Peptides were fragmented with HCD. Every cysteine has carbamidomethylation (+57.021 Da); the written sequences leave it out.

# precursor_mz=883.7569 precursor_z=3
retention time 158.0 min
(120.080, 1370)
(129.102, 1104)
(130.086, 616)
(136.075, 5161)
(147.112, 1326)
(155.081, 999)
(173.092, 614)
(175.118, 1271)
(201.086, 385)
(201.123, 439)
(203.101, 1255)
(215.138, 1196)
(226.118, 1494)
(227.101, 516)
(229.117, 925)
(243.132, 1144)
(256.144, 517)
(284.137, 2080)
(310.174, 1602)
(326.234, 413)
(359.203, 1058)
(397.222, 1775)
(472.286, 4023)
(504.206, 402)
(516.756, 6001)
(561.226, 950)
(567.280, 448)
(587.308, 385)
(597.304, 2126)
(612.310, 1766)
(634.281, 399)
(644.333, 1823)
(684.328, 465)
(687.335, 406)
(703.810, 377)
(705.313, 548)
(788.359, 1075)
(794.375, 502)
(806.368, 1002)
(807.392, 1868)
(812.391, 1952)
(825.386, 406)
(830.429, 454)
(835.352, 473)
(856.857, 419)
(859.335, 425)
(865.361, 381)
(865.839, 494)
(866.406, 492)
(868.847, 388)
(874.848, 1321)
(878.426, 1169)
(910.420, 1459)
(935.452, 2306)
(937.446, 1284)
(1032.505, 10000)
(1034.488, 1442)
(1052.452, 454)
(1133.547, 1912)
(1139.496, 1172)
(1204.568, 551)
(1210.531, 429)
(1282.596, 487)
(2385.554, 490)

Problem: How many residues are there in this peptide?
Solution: 26 residues.

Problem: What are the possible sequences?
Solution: {"AEPWLSQPASGSAYATPGAYGDIRPS": 0.99}

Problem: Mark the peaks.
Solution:
imm(Y): 136.075
int. PG: 155.081
a2: 173.092
b2: 201.086
int. LS: 201.123
y2: 203.101
int. QP: 226.118
int. EP: 227.101
int. DI: 229.117
int. PW-CO: 256.144
int. PW: 284.137
y3: 359.203
int. PWL: 397.222
y4: 472.286
y10++: 516.756
int. PGAYGD: 561.226
y11++: 567.280
y5: 587.308
b5: 597.304
int. PWLSQ: 612.310
y6: 644.333
b6: 684.328
b7-H2O: 794.375
y7: 807.392
b7: 812.391
y8: 878.426
y19-H2O++: 910.420
y9: 935.452
y10: 1032.505
y11: 1133.547
b13: 1282.596

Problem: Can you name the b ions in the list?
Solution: b2, b5, b6, b7 and b13.

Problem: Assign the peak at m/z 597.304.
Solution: The m/z 597.304 peak is b5, meaning the first 5 residues (AEPWL), charge 1+.

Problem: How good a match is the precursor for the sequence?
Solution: The mass error is -0.7 ppm, as the calculated m/z is 883.7575.